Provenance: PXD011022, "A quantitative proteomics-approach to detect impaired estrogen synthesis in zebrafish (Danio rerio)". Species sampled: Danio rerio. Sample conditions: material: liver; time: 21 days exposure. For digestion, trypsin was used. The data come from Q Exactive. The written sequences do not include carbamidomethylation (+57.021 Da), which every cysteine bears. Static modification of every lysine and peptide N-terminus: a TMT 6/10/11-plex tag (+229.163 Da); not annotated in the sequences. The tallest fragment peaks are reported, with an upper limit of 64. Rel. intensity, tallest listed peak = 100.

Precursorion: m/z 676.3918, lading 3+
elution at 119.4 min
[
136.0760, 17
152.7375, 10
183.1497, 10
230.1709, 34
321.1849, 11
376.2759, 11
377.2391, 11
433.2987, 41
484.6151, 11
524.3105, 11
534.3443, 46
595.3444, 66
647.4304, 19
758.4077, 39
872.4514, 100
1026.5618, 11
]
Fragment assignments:
376.28 → y1+
433.30 → y2+
534.34 → y3+
647.43 → y4+
377.24 → b1+
524.31 → b2+
595.34 → b3+
758.41 → b4+
872.45 → b5+
136.08 → imm Y
230.17 → tag ion
Possible peptides: {"FFAYNPLAGGLLTGK": "firm, 99%"}
Chemical formula: C92[13C]8H153N19[15N]2O23
Matched intensity: 88%
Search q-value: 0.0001
Protein match: Aflatoxin B1 aldehyde reductase member 3 (akr7a3, Q6DHD5)
Measured neutral mass: 2026.154 Da